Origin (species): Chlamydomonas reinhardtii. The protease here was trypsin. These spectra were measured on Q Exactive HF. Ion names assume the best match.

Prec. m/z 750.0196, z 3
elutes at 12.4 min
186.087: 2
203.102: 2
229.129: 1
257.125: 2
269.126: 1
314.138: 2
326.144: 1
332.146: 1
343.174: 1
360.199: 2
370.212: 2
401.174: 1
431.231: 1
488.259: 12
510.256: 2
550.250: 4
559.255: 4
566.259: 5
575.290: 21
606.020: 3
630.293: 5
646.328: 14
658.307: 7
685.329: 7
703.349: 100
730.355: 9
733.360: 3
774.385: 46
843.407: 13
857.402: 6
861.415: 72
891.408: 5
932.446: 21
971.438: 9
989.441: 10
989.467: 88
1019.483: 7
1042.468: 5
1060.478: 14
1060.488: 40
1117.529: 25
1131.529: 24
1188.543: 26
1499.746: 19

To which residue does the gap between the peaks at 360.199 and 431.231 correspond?
The residue mass of alanine (A) is 71.037, which matches the gap of 71.032.

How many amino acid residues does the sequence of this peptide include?
Peptide length = 26 residues.

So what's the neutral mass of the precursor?
The calculation (m/z − 1.00728) × 3 returns 2247.037 Da.

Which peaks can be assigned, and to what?
360.199: y4
431.231: y5 +A
488.259: y6 +G
575.290: y7 +S
646.328: y8 +A
703.349: y9 +G
774.385: y10 +A
861.415: y11 +S
932.446: y12 +A
989.467: y13 +G
1117.529: y15 +GA
203.102: b2 +TT
332.146: b3 +E
989.441: b9
1060.478: b10 +A
1131.529: b11 +A
566.259: b11 2+
1188.543: b12 +G
630.293: b13 2+ +A
229.129: y2-NH3
343.174: y4-NH3
685.329: y9-H2O
843.407: y11-H2O
314.138: b3-H2O
971.438: b9-H2O
1042.468: b10-H2O
186.087: internal GAG
257.125: internal AGAG

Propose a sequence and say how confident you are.
1. TTEAKAEEEAAGAGASAGASGAGGAR [99%]

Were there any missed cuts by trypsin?
Missed cleavage count: 1; located after K5.

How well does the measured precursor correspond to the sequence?
The deviation from the calculated m/z of 750.0194 is +0.3 ppm.